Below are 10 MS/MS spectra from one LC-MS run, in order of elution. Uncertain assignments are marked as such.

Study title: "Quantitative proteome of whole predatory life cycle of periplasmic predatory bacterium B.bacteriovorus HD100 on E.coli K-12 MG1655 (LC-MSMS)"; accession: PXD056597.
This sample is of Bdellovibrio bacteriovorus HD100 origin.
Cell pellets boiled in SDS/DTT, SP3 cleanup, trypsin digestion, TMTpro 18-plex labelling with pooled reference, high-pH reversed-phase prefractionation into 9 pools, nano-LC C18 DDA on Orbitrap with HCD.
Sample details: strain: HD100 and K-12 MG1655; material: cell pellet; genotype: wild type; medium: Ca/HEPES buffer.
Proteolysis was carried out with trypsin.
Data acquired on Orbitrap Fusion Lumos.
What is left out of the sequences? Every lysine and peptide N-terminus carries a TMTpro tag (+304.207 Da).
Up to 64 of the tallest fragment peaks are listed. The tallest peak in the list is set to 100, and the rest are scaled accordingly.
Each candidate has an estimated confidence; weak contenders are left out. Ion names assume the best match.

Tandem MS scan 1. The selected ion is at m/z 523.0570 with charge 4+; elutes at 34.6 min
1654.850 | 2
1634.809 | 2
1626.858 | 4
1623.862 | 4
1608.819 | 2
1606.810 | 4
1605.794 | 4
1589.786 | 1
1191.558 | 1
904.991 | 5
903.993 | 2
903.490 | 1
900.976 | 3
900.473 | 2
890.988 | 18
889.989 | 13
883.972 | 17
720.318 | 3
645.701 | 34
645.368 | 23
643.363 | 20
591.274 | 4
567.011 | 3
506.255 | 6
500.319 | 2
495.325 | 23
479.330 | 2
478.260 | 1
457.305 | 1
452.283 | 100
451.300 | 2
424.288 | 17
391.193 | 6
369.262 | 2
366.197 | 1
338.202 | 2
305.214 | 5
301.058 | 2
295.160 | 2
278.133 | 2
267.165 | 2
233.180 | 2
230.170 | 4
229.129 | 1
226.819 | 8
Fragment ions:
m/z 391.193: y3
m/z 305.214: whole tag
m/z 591.274: y5
m/z 567.011: b7(3+)
m/z 720.318: y6
m/z 500.319: b5(3+)
m/z 369.262: b1(2+)
m/z 457.305: b4(3+)
Proposed peptide: KAKEEAESER
Probability: 0.90
Precursor mass error: -0.4 ppm; Backbone bonds with an ion: 4 of 9; Organism: Bdellovibrio bacteriovorus; Order not shown by the fragments: A2-E4, A6-E7, S8-R10

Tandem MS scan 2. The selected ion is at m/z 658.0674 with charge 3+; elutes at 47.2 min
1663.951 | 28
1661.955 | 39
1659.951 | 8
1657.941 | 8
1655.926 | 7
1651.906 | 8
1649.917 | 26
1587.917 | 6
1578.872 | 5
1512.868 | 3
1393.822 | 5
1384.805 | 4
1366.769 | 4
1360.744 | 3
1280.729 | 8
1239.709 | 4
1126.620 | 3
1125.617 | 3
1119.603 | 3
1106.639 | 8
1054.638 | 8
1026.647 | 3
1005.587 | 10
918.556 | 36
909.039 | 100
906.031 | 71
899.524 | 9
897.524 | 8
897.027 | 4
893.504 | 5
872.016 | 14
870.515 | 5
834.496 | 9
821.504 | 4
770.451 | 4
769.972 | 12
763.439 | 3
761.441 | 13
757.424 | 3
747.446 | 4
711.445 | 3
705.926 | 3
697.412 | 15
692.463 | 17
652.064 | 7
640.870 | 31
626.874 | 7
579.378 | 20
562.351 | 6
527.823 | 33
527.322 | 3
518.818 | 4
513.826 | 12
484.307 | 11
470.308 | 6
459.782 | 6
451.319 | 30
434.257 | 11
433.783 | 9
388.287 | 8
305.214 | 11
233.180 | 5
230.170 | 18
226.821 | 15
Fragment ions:
m/z 918.556: y5
m/z 527.823: b4(2+)
m/z 640.870: b6(2+)
m/z 451.319: y1
m/z 579.378: y2
m/z 692.463: y3
m/z 697.412: b7(2+)
m/z 761.441: b8(2+)
m/z 769.972: y8(2+)
m/z 434.257: b1
m/z 305.214: whole tag
m/z 484.307: b3(2+)
m/z 1005.587: y6
m/z 433.783: b2(2+)
m/z 1106.639: y7
m/z 1054.638: b4
m/z 1280.729: b6
m/z 652.064: prec-18(3+)
m/z 459.782: y5(2+)
m/z 562.351: y2-17
m/z 1393.822: b7
m/z 518.818: b4-18(2+)
m/z 821.504: y4
m/z 1026.647: a4
Proposed peptide: EKTSPELQK
Probability: 0.99
Precursor mass error: -0.9 ppm; Backbone bonds with an ion: 8 of 8; Organism: Bdellovibrio bacteriovorus; Order not shown by the fragments: none

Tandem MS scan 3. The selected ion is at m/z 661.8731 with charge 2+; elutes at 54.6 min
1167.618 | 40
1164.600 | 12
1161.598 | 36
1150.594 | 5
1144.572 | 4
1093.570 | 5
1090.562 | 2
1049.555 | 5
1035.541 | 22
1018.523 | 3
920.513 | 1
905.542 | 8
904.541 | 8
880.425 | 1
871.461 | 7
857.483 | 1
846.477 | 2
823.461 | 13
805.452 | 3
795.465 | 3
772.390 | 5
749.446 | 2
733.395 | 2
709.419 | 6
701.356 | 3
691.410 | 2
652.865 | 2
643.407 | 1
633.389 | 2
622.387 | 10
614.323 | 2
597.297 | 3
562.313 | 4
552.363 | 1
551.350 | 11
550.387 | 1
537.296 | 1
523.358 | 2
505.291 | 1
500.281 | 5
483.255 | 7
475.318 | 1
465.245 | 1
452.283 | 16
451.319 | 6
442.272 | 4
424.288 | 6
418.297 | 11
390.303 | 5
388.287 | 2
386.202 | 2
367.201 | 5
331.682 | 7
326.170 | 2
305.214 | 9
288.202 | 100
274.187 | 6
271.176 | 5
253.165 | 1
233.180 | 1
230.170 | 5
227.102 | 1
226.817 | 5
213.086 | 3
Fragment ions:
m/z 288.202: y2
m/z 1035.541: b7
m/z 452.283: b1
m/z 823.461: b5
m/z 551.350: b2
m/z 622.387: b3
m/z 305.214: whole tag
m/z 871.461: y8
m/z 483.255: y4-17
m/z 709.419: b4
m/z 424.288: a1
m/z 271.176: y2-17
m/z 772.390: y7
m/z 500.281: y4
m/z 1018.523: b7-17
m/z 805.452: b5-18
m/z 213.086: internal PD
m/z 597.297: y5-17
m/z 795.465: a5
m/z 701.356: y6
m/z 652.865: prec-18(2+)
m/z 691.410: b4-18
m/z 386.202: y3-17
m/z 523.358: a2
m/z 326.170: internal PDI
m/z 614.323: y5
m/z 920.513: b6
Proposed peptide: FVASNPDIR
Probability: 0.99
Precursor mass error: +0.1 ppm; Backbone bonds with an ion: 7 of 8; Organism: Bdellovibrio bacteriovorus; Order not shown by the fragments: I8-R9

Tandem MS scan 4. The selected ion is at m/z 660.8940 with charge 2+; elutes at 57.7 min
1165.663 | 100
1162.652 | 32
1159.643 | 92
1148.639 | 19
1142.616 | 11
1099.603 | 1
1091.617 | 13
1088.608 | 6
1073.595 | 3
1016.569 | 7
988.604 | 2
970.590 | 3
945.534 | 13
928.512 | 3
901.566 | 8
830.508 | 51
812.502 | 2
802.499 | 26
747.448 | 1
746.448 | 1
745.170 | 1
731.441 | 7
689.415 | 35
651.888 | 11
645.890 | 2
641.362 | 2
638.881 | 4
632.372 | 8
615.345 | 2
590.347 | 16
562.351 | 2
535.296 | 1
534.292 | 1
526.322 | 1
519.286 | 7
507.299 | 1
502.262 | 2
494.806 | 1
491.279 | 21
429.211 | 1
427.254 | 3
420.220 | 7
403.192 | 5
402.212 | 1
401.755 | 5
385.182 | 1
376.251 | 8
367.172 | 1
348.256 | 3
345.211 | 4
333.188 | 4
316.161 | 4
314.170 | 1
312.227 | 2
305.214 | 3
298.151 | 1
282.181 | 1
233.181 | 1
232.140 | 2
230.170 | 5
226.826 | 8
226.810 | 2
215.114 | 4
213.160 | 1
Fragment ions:
m/z 830.508: y8
m/z 689.415: b4
m/z 802.499: b5
m/z 491.279: b2
m/z 590.347: b3
m/z 945.534: y9
m/z 651.888: prec-18(2+)
m/z 901.566: b6
m/z 376.251: b1
m/z 632.372: y6
m/z 731.441: y7
m/z 519.286: y5
m/z 420.220: y4
m/z 403.192: y4-17
m/z 333.188: y3
m/z 215.114: y2-17
m/z 316.161: y3-17
m/z 348.256: a1
m/z 427.254: internal DVVL
m/z 970.590: b7-18
m/z 305.214: whole tag
m/z 928.512: y9-17
m/z 232.140: y2
m/z 988.604: b7
m/z 615.345: y6-17
m/z 312.227: internal VVL
m/z 502.262: y5-17
m/z 812.502: y8-18
m/z 562.351: a3
m/z 213.160: internal VL
m/z 314.170: internal DVV
m/z 402.212: y4-18
Proposed peptide: ADVVLVSTGR
Probability: 0.99
Precursor mass error: +0.1 ppm; Backbone bonds with an ion: 8 of 9; Organism: Bdellovibrio bacteriovorus; Order not shown by the fragments: G9-R10

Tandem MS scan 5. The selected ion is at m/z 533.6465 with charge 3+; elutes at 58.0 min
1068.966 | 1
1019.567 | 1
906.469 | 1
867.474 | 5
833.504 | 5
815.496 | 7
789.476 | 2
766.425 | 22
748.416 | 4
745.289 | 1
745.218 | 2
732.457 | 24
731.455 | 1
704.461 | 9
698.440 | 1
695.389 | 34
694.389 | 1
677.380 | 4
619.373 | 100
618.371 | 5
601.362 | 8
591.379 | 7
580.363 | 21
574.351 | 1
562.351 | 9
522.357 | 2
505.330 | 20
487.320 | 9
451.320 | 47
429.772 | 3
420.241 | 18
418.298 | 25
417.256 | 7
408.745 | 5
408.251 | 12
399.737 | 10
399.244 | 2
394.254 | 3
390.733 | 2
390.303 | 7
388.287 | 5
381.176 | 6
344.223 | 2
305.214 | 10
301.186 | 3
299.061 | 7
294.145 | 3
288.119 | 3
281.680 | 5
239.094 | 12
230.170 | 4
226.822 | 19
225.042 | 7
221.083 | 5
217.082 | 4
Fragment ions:
m/z 619.373: b3
m/z 451.320: y1
m/z 695.389: y3
m/z 418.298: b1
m/z 732.457: b4
m/z 766.425: y4
m/z 580.363: y2
m/z 505.330: b2
m/z 305.214: whole tag
m/z 487.320: b2-18
m/z 704.461: a4
m/z 562.351: y2-18
m/z 601.362: b3-18
m/z 815.496: b5-18
m/z 390.303: a1
m/z 591.379: a3
m/z 833.504: b5
m/z 867.474: y5
m/z 281.680: y2-18(2+)
m/z 748.416: y4-18
m/z 677.380: y3-18
m/z 288.119: internal TAD
m/z 1019.567: b7
Proposed peptide: ISNLTADEK
Probability: 0.99
Precursor mass error: +0.3 ppm; Backbone bonds with an ion: 8 of 8; Organism: Bdellovibrio bacteriovorus; Order not shown by the fragments: none

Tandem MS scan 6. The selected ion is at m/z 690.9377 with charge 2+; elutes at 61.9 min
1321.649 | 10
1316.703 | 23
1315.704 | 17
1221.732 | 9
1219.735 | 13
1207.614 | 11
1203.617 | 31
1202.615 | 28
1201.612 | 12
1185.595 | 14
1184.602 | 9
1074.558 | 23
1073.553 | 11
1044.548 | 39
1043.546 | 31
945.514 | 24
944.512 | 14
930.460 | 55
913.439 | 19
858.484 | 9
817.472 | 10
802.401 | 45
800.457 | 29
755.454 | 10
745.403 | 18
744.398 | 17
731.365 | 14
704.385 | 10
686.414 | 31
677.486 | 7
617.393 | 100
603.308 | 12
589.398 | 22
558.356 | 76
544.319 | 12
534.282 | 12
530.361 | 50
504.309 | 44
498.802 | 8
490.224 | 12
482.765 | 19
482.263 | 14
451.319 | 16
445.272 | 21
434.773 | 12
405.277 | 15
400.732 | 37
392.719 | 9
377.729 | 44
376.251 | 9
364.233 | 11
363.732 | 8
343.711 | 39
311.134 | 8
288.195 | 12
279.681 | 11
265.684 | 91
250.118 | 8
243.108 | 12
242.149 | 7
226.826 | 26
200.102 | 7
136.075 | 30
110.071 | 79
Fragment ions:
m/z 451.319: y1
m/z 534.282: b2
m/z 704.385: b4
m/z 817.472: b5
m/z 677.486: y3
Proposed peptide: NDVALIK
Probability: 0.40
Alternative assignments: DINGLIK, 0.15; VNADLIK, 0.10
Another sequence also explains some of the peaks.
Probable co-eluting peptide: AAGLHLQESIAEQGALR [z=3] - b3 504.309, y5 544.319, b4 617.393, y7 744.398, y9 944.512, y10 1073.553, y11 1201.612

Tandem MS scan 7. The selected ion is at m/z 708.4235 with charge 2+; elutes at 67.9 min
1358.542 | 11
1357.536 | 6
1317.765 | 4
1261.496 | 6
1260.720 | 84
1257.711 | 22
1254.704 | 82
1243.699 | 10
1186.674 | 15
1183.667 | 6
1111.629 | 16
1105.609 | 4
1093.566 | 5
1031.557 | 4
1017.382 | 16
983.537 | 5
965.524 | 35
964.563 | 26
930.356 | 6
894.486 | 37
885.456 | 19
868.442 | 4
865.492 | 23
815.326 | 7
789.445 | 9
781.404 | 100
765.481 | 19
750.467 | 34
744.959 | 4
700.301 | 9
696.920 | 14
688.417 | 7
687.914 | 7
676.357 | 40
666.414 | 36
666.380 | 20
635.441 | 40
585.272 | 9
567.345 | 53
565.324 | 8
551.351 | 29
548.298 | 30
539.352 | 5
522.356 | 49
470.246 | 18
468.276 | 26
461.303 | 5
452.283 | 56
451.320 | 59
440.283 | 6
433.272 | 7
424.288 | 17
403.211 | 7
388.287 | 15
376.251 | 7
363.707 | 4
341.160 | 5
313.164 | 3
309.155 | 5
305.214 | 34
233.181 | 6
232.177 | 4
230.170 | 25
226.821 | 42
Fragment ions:
m/z 781.404: b4
m/z 451.320: y1
m/z 452.283: b1
m/z 522.356: y2
m/z 635.441: y3
m/z 894.486: b5
m/z 965.524: b6
m/z 305.214: whole tag
m/z 750.467: y4
m/z 551.351: b2
m/z 964.563: y6
m/z 865.492: y5
m/z 666.380: b3
m/z 424.288: a1
Proposed peptide: FVDDIAK
Probability: 0.99
Precursor mass error: +0.5 ppm; Backbone bonds with an ion: 6 of 6; Organism: Bdellovibrio bacteriovorus; Order not shown by the fragments: none
Probable co-eluting peptide: YVVVPGWSDDDDSAHR [z=3] - y4 470.246, b2 567.345, y5 585.272, b3 666.414, y6 700.301, b4 765.481, y7 815.326, y8 930.356, y9 1017.382, y12 1357.536

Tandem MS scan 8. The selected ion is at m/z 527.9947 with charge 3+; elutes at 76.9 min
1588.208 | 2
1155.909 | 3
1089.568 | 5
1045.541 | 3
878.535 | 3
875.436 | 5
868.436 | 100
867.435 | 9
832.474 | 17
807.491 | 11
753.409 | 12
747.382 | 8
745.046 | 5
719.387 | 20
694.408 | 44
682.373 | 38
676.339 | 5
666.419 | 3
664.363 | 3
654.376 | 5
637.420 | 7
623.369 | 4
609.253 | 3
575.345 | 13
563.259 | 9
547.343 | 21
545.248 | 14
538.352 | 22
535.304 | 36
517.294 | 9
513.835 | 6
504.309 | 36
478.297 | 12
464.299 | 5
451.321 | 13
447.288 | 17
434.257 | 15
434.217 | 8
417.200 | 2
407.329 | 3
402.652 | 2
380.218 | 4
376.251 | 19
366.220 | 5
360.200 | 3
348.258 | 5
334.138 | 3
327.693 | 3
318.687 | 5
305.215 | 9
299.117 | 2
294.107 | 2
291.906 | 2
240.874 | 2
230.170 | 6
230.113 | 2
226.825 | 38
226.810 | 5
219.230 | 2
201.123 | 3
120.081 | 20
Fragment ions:
m/z 538.352: y2
m/z 719.387: b4
m/z 832.474: b5
m/z 451.321: y1
m/z 305.215: whole tag
m/z 637.420: y3
Proposed peptide: DEIGLLVSK
Probability: 0.85
Precursor mass error: -0.7 ppm; Backbone bonds with an ion: 5 of 8; Organism: Bdellovibrio bacteriovorus; Order not shown by the fragments: D1-G4

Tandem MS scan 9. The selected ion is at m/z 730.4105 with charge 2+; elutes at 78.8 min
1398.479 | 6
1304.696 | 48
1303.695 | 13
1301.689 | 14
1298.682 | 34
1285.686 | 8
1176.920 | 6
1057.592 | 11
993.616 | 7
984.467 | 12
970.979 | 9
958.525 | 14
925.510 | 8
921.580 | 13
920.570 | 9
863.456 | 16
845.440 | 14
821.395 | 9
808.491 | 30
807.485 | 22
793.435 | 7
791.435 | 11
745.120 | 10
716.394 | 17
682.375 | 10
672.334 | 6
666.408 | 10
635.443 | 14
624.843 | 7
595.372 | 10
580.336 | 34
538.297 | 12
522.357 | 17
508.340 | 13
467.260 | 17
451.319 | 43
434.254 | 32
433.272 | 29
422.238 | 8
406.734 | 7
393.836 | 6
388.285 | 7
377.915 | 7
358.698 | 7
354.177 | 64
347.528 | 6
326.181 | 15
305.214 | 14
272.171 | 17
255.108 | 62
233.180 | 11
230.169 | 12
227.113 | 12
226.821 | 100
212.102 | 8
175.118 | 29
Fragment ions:
m/z 434.254: b1
m/z 175.118: y1
m/z 305.214: whole tag
m/z 845.440: b4
m/z 958.525: b5
m/z 1057.592: b6
m/z 682.375: b3
m/z 925.510: y7
m/z 1285.686: b8
Proposed peptide: ETFYLVIDR
Probability: 0.90
Precursor mass error: +1.5 ppm; Backbone bonds with an ion: 7 of 8; Organism: Bdellovibrio bacteriovorus; Order not shown by the fragments: I7-D8

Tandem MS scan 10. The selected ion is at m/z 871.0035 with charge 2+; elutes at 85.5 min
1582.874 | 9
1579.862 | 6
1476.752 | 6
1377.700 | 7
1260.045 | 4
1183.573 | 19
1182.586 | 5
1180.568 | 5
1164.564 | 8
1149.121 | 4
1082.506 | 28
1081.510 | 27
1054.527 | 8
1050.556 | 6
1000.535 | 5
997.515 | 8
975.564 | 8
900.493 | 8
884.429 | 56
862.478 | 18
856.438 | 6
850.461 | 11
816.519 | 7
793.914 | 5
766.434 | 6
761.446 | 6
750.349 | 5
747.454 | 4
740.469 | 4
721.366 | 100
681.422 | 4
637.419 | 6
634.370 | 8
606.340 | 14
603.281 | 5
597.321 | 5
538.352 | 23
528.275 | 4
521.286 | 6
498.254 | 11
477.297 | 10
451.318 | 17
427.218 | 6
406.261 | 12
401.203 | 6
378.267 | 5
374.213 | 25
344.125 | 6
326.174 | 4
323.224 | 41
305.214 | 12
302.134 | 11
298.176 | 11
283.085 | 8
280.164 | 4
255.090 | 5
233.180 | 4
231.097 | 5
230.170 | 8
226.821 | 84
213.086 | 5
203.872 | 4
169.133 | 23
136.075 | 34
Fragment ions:
m/z 862.478: b5
m/z 451.318: y1
m/z 406.261: b1
m/z 305.214: whole tag
m/z 975.564: b6
m/z 634.370: b3
m/z 521.286: b2
m/z 766.434: y3
m/z 378.267: a1
m/z 747.454: b4
Proposed peptide: TDIIDIWEK
Probability: 0.90
Precursor mass error: -1.7 ppm; Backbone bonds with an ion: 7 of 8; Organism: Bdellovibrio bacteriovorus; Order not shown by the fragments: W7-E8